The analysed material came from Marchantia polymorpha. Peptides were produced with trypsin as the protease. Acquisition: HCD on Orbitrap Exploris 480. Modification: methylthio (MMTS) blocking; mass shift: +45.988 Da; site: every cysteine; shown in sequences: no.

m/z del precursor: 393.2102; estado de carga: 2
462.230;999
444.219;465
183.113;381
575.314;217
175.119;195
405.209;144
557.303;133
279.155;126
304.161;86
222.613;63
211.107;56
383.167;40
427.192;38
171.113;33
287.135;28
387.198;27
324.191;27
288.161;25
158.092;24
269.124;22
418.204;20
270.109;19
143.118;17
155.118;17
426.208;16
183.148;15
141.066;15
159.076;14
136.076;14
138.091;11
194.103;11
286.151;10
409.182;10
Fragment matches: 141.066: GT-H2O internal, 143.118: LG-CO internal, 158.092: y1-NH3, 159.076: GT internal, 171.113: LG internal, 175.119: y1, 183.113: a2, 211.107: b2, 222.613: y4-H2O^2, 279.155: y5-H2O^2, 286.151: y2-H2O, 287.135: y2-NH3, 288.161: y5^2, 304.161: y2, 324.191: b3, 387.198: y3-H2O, 405.209: y3, 444.219: y4-H2O, 462.230: y4, 557.303: y5-H2O, 575.314: y5
Suggested sequence: [Gln->pyro-Glu]-QVLGTER - near certain, 99%
Modifications: cyclisation to pyroglutamate on the N-terminus
Matched intensity: 93%
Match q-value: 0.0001
Source protein: non-specific serine/threonine protein kinase (AXG93_2587s1380, A0A176WSA1)
Residues: 104-110
Organism: Marchantia polymorpha
Measured neutral mass: 784.406 Da
Order taken from the database: Q1-V2